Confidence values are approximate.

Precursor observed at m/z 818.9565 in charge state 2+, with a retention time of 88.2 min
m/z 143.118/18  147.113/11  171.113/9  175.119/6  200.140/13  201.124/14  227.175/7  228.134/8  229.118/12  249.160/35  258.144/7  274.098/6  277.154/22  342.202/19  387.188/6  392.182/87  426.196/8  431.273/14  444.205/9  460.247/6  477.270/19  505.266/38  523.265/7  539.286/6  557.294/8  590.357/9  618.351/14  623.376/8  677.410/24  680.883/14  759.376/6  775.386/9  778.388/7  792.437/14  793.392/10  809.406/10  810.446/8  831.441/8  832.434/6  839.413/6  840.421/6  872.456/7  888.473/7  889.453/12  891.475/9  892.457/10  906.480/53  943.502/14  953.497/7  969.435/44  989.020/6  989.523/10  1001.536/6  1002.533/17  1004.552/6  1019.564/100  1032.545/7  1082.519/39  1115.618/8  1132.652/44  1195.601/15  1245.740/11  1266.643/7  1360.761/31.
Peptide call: YLDLILNDFVRQK 0.99
Formula: C76H121N19O21
Intensity explained: 67%
Taxon: Homo sapiens
Precursor neutral mass: 1635.898 Da
Peak labels: 147.113 is y1, 200.140 is internal LN-CO, 201.124 is internal LD-CO, 227.175 is internal LI, 228.134 is internal LN, 229.118 is internal LD, 249.160 is a2, 258.144 is y2-NH3, 277.154 is b2, 342.202 is internal LDL, 392.182 is b3, 431.273 is y3, 477.270 is a4, 505.266 is b4, 590.357 is a5, 618.351 is b5, 623.376 is y10++, 677.410 is y5, 680.883 is y11++, 792.437 is y6, 810.446 is precursor-NH3++, 888.473 is y7-H2O, 889.453 is y7-NH3, 906.480 is y7, 1002.533 is y8-NH3, 1019.564 is y8, 1115.618 is y9-NH3, 1132.652 is y9, 1245.740 is y10, 1360.761 is y11

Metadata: The sample comes from Homo sapiens. Conditions of this sample: strain: NB4; material: cells; medium: RPMI-1640; method: label-free nanoLC-MS/MS, Q Exactive, Top10 HCD. Proteins were digested with trypsin. Fragment ions were generated by HCD.